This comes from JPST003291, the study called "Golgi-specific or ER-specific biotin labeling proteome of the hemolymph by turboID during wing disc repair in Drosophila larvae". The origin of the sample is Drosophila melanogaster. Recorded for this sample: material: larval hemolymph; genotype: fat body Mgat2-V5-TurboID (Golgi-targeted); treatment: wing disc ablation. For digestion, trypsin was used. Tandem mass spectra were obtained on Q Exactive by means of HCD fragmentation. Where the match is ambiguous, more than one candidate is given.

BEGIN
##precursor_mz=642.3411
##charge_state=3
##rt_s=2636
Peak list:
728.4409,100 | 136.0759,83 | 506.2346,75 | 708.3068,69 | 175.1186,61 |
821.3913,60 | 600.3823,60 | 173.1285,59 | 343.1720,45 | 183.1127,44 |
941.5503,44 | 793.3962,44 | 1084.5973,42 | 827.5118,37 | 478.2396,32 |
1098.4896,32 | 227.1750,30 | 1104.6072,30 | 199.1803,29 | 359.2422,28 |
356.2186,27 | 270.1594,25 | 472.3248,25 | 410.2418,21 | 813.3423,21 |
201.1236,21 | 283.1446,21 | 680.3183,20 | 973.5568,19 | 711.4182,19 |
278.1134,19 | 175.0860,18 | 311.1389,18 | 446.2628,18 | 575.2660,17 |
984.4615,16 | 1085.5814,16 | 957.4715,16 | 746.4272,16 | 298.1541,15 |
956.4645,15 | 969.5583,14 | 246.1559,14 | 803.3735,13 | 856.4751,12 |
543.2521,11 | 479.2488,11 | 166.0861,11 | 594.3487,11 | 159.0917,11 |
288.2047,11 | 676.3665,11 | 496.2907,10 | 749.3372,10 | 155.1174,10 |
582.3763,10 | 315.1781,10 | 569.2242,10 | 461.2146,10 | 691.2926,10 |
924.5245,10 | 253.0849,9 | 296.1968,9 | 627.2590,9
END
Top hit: RGEYW(ox)IYNVQQILAR [90%]
Modifications: oxidation on W5 | Chemical formula: C88H133N25O24 | Error: +3.1 ppm | Share of listed intensity explained: 64% | Backbone bonds with an ion: 12 of 14 | Protein match: Larval serum protein 1 gamma chain (Lsp1gamma, P11997) | Taxon: Drosophila melanogaster
Annotated peaks: Imm-Y at 136.0759, Imm-W at 159.0917, y1 at 175.1186, int. IL-CO at 199.1803, int. IL at 227.1750, y2 at 246.1559, int. YN at 278.1134, a3 at 315.1781, b3 at 343.1720, y3 at 359.2422, y4 at 472.3248, a4 at 478.2396, b4 at 506.2346, y5 at 600.3823, a5 at 680.3183, b5-NH3 at 691.2926, b5 at 708.3068, y6-NH3 at 711.4182, y6 at 728.4409, a6 at 793.3962, b6-H2O at 803.3735, b6 at 821.3913, y7 at 827.5118, y8-NH3 at 924.5245, y8 at 941.5503, a7 at 956.4645, a7 M+1 at 957.4715, b7 at 984.4615, b8 at 1098.4896, y9 at 1104.6072